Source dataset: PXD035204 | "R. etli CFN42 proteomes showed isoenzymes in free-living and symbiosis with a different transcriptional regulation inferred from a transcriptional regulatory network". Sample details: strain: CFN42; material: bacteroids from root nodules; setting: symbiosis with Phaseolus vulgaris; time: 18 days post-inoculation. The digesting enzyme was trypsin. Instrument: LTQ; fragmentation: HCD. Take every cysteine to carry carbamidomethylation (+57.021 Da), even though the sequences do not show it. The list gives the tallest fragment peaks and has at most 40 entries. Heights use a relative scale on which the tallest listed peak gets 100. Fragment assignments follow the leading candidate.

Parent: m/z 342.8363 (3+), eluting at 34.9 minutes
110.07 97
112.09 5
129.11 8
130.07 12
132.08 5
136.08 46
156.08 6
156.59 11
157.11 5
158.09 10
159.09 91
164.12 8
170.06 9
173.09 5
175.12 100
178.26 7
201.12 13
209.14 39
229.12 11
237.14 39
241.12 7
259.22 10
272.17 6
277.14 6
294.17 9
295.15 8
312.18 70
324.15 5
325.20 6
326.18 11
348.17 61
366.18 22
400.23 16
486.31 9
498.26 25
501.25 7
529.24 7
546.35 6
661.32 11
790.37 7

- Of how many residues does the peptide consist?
  7 residues.

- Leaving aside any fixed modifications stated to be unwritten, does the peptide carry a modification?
  Nope.

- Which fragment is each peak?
  y1 (175.12), y2 (312.18), y2 2+ (156.59), y3 (498.26), y4 (661.32), y5 (790.37), b2 (237.14), b3 (366.18), b4 (529.24), y1-H2O (157.11), y1-NH3 (158.09), y2-H2O (294.17), y2-NH3 (295.15), y3-NH3 2+ (241.12), b3-H2O (348.17), a2 (209.14), a4 (501.25), int VE-CO (201.12), int VE (229.12), int WH (324.15), imm H (110.07), imm R-NH3 (112.09), imm Y (136.08), imm W (159.09)

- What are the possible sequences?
  HVEYWHR (99%)

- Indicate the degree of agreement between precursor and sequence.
  Calc. m/z 342.8350, error +3.8 ppm.

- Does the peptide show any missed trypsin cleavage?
  Zero missed sites.